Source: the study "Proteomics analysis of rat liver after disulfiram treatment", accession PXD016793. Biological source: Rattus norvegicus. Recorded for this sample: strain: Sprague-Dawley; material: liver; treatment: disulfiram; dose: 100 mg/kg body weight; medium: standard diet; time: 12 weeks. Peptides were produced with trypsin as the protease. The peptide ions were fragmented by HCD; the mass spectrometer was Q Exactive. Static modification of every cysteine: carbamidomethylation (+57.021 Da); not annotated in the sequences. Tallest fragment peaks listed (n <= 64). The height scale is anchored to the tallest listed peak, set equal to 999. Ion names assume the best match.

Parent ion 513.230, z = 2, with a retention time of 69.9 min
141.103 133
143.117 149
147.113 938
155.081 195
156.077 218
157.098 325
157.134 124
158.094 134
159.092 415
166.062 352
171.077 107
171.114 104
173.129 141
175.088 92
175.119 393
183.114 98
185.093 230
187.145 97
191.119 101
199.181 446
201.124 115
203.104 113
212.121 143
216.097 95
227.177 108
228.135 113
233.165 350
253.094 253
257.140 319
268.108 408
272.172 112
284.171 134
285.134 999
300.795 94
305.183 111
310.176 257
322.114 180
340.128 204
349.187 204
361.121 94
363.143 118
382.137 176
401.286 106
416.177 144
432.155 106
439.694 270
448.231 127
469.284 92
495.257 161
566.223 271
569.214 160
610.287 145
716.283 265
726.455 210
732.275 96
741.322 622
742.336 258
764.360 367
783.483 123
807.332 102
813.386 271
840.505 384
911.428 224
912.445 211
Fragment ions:
147.11	y1
310.18	y2
495.26	y4
610.29	y5
741.32	y6
439.69	y7^2
285.13	b2
416.18	b3
716.28	b6
257.14	a2
361.12	int. MDN
432.16	int. MDNA
Candidate: FHMDNAYK [99%]
PTMs: none
Intensity explained: 30%
Backbone bonds with an ion: 6 of 7
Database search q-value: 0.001
From protein: Xanthine dehydrogenase/oxidase (Xdh, P22985)
Protein positions: 883-890
Protein's organism: Rattus norvegicus
Neutral mass: 1024.445 Da